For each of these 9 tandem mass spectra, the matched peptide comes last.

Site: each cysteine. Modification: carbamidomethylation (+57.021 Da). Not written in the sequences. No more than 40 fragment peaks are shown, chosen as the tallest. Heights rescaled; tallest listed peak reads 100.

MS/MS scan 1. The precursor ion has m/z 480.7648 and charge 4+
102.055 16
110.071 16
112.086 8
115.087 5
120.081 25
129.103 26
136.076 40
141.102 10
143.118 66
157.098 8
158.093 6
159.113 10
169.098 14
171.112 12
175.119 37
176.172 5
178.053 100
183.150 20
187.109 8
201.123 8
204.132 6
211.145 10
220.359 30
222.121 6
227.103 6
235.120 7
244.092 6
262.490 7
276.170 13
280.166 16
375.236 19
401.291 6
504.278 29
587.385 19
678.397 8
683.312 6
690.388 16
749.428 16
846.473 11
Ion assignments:
- 175.119: y1 +R
- 276.170: y2 +T
- 375.236: y3 +V
- 504.278: y4 +E
- 690.388: y6 +SV
- 171.112: b2 +GL
- 158.093: y1-NH3
- 143.118: a2
- 244.092: int GGE
- 102.055: imm(E)
- 110.071: imm(H)
- 112.086: imm(R-NH3)
Assignment: GLGGELKPHMPLSVEVTR
Probability: 90%

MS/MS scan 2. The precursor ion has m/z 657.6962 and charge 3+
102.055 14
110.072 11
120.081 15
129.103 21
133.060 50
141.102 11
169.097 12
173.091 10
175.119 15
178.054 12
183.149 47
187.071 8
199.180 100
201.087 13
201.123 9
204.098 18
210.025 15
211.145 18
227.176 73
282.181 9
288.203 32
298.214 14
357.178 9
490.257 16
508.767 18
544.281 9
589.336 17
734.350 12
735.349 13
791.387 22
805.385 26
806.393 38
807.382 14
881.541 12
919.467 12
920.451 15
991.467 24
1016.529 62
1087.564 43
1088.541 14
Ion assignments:
- 175.119: y1 +R
- 288.203: y2 +L
- 490.257: y4 +SD
- 589.336: y5 +V
- 791.387: y7 +SD
- 991.467: y9 +AE
- 881.541: b9
- 211.145: b2-NH3
- 282.181: b3-NH3
- 141.102: b3-H2O²⁺
- 102.055: imm(E)
Assignment: KVAILIADGVAESDVSDLR
Probability: 90%

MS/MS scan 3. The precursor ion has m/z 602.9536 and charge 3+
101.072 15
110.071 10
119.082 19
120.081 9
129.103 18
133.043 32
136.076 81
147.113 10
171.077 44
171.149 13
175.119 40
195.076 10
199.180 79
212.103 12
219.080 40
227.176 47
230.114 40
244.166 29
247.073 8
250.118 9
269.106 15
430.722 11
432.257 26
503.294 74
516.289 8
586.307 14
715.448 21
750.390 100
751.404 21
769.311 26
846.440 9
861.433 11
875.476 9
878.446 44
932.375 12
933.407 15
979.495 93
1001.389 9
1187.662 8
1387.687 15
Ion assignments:
- 175.119: y1 +R
- 432.257: y4 +SAV
- 503.294: y5 +A
- 715.448: y7 +LV
- 875.476: y8 +C
- 769.311: b8
- 932.375: b9 +Y
- 212.103: int ASA-H2O
- 230.114: int ASA
- 110.071: imm(H)
- 133.043: imm(C(cam))
- 136.076: imm(Y)
Assignment: TGHTDEAGYCLVASAVR
Probability: 90%

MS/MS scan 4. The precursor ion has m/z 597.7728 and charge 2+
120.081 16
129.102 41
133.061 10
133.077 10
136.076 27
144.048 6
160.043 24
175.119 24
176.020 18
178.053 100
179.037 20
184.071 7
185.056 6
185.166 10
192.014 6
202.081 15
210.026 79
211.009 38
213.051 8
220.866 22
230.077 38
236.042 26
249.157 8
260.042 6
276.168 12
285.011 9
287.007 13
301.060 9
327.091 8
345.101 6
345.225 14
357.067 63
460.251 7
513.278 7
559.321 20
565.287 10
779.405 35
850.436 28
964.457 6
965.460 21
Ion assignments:
- 175.119: y1 +R
- 345.225: y3 +AV
- 460.251: y4 +D
- 559.321: y5 +V
- 779.405: y7 +GY
- 850.436: y8 +A
- 965.460: y9 +D
- 230.077: b2 +ND
- 345.101: b3 +D
- 213.051: b2-NH3
- 327.091: b3-H2O
- 202.081: a2
- 136.076: imm(Y)
Assignment: NDDAGYVDAVR
Probability: 99%

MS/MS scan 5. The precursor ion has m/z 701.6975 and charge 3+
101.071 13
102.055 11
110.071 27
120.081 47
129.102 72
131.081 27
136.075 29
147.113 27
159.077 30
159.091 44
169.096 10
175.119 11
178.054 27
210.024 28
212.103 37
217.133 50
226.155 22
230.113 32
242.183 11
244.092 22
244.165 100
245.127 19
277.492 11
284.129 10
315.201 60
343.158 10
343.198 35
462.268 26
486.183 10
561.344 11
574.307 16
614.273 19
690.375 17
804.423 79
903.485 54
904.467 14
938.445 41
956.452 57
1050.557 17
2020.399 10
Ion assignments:
- 147.113: y1 +K
- 244.165: y2 +P
- 315.201: y3 +A
- 462.268: y4 +F
- 561.344: y5 +V
- 690.375: y6 +E
- 804.423: y7 +N
- 903.485: y8 +V
- 1050.557: y9 +F
- 574.307: y10²⁺ +P
- 159.077: b2 +AS
- 230.113: b3 +A
- 343.198: b4 +L
- 956.452: b10
- 129.102: y1-H2O
- 226.155: y2-H2O
- 212.103: b3-H2O
- 938.445: b10-H2O
- 131.081: a2
- 169.096: int PA
- 217.133: int PF-CO
- 242.183: int LK
- 244.092: int NE
- 245.127: int PF
- 343.158: int VNE
- 486.183: int PADDS
- 102.055: imm(E)
- 120.081: imm(F)
Assignment: ASALKPADDSPFVNEVFAPK
Probability: 99%

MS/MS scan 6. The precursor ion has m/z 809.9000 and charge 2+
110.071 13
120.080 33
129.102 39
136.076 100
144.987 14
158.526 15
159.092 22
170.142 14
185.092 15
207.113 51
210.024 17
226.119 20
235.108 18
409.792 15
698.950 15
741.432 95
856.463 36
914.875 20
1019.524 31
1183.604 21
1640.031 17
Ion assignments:
- 741.432: y6
- 856.463: y7 +D
- 1019.524: y8 +Y
- 235.108: b2 +YA
- 207.113: a2
- 136.076: imm(Y)
- 159.092: imm(W)
Assignment: YATTYYDPVWLAR
Probability: 90%

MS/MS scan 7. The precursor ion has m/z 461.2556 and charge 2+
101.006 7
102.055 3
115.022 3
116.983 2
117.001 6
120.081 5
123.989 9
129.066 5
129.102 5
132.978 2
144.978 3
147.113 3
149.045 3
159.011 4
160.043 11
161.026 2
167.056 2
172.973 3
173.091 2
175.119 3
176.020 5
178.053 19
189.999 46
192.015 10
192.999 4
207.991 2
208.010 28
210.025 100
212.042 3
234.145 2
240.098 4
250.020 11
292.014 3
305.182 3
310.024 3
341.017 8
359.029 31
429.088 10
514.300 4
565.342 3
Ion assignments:
- 147.113: y1 +K
- 234.145: y2 +S
- 305.182: y3 +A
- 565.342: y5 +FL
- 129.102: y1-H2O
- 240.098: b2-H2O
- 102.055: a1
- 120.081: imm(F)
Assignment: EQVFLASK
Probability: 90%

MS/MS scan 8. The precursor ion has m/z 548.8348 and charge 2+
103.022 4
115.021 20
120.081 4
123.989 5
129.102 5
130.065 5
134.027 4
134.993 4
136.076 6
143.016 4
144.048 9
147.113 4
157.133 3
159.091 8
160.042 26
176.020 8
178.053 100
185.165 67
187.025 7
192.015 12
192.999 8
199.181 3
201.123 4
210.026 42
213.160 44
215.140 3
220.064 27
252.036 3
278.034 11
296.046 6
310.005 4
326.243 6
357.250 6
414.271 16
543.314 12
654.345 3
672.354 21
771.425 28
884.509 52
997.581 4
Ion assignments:
- 147.113: y1 +K
- 357.250: y3 +PL
- 414.271: y4 +G
- 543.314: y5 +E
- 672.354: y6 +E
- 771.425: y7 +V
- 884.509: y8 +L
- 213.160: b2 +VL
- 326.243: b3 +L
- 129.102: y1-H2O
- 654.345: y6-H2O
- 185.165: a2
Assignment: VLLVEEGPLK
Probability: 99%

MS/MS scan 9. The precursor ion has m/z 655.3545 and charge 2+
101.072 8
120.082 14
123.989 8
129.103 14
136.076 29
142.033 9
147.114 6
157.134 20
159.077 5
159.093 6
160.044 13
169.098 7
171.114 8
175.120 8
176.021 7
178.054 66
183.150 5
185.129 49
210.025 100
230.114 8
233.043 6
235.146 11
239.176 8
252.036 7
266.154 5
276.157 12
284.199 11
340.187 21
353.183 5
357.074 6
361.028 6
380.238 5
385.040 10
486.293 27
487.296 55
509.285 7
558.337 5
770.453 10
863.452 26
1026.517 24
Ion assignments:
- 147.114: y1 +K
- 863.452: y8
- 1026.517: y9 +Y
- 185.129: b2 +LA
- 284.199: b3 +V
- 129.103: y1-H2O
- 157.134: a2
- 136.076: imm(Y)
Assignment: LAVYSTENTLAK
Probability: 90%

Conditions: Protease for the digest: trypsin. Instrument | Orbitrap Fusion. These are deconvoluted peaks, so an ion of higher charge, the precursor included, can appear at its 1+ m/z.